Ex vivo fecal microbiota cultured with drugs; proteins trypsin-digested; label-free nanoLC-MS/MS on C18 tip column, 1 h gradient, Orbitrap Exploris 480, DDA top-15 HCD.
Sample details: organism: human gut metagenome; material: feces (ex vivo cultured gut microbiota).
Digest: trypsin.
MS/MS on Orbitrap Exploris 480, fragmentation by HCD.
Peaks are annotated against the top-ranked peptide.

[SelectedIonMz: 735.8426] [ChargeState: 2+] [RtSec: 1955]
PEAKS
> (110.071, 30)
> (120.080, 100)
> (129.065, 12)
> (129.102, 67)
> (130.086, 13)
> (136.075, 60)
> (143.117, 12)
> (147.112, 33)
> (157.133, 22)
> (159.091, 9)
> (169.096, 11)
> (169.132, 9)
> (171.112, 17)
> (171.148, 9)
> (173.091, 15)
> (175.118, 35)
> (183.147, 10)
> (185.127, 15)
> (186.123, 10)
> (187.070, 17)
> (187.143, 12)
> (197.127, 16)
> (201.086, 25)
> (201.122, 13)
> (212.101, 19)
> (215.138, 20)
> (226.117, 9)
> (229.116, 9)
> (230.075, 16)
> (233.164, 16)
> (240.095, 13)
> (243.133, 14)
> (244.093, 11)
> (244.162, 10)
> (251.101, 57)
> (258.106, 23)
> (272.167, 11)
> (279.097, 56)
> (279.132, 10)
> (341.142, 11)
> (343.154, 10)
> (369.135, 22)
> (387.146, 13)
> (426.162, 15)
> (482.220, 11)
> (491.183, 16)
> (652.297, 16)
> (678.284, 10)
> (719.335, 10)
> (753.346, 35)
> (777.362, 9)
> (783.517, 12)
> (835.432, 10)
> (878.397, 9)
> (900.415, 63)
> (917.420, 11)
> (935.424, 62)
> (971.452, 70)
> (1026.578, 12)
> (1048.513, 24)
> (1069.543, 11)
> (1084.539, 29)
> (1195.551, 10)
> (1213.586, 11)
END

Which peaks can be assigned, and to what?
y1 +R 175.118, y5 652.297, y6 +T 753.346, y7 +F 900.415, y8 +A 971.452, y9 +L 1084.539, y10 +E 1213.586, b2 +EG 187.070, b3 +A 258.106, b4 +E 387.146, y10-H2O 1195.551, b3-H2O 240.095, b4-H2O 369.135, b5-H2O 482.220, F immonium 120.080, Y immonium 136.075

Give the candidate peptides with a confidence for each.
EGAELAFTYANER (99%)

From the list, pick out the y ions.
y1, y5, y6, y7, y8, y9 and y10.

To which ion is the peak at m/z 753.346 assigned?
m/z 753.346 is identified as y6, representing the last 6 residues (TYANER), charge 1+.

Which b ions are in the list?
b2, b3 and b4.

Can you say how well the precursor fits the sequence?
Theory gives m/z 735.8466; the error is then -5.5 ppm.